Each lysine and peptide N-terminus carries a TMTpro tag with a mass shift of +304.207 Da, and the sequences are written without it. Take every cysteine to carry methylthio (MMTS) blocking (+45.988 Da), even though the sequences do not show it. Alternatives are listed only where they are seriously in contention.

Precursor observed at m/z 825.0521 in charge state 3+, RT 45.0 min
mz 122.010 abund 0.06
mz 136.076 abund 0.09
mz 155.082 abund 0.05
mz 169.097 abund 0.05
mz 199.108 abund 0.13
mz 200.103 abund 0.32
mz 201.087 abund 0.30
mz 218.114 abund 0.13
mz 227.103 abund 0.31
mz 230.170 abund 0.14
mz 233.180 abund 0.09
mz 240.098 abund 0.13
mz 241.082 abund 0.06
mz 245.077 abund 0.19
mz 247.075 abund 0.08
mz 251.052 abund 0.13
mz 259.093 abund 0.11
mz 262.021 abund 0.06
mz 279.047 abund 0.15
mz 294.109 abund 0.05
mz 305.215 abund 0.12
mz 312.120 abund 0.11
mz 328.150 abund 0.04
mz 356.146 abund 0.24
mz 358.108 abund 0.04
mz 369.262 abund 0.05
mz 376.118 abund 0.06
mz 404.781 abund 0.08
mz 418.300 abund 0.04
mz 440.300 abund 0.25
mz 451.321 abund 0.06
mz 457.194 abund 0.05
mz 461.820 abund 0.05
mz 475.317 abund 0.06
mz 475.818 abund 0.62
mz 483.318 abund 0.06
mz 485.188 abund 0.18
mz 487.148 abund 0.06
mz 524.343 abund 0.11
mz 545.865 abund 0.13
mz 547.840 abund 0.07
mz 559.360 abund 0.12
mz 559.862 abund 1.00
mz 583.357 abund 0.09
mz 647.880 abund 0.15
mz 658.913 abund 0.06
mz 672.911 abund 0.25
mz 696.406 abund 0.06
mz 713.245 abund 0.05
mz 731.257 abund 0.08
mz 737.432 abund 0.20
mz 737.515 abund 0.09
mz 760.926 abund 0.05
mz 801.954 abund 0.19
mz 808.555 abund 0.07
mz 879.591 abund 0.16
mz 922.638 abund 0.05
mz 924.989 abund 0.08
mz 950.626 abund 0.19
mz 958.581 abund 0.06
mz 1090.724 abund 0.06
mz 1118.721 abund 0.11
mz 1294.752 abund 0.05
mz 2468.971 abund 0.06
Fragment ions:
218.114: y2 +QA
737.515: b1 +K
369.262: b1(2+)
808.555: b2 +A
404.781: b2(2+)
879.591: b3 +A
440.300: b3(2+)
950.626: b4 +A
475.818: b4(2+)
524.343: b5(2+) +P
1118.721: b6 +A
559.862: b6(2+)
672.911: b8(2+) +PE
737.432: b9(2+) +E
801.954: b10(2+) +E
924.989: b12(2+) +MD
200.103: y2-H2O
201.087: y2-NH3
922.638: a4
1090.724: a6
169.097: internal AP
199.108: internal PE-CO
227.103: internal PE
241.082: internal EE-H2O
245.077: internal DE
247.075: internal MD
251.052: internal EC-CO
259.093: internal EE
279.047: internal EC
356.146: internal PEE
358.108: internal EMD-H2O
376.118: internal EMD
485.188: internal PEEE
731.257: internal PEEEMD
305.215: tag ion
Assignment: KAAAPAPEEEMDECEQA (0.99)
Modifications: only the fixed ones
Molecular formula: C90[13C]14H167N21[15N]4O37S3
Calculated mass: 2472.1468 Da
Error: -5.0 ppm
Explained intensity: 74%
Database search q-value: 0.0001
Source protein: Elongation factor 1-gamma (EEF1G, P26641)
Residues: 253-269
Species: Homo sapiens
Neutral mass: 2472.134 Da
Stretches of unproven order: P7-E8, M11-D12, E13-E15, Q16-A17

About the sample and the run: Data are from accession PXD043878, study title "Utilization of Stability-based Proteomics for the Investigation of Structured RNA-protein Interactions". The biological material was derived from Homo sapiens. The sample: strain: LNCaP; material: nuclear lysate. The proteins had been digested by trypsin. Precursors were fragmented using HCD; instrument: Orbitrap Exploris 480.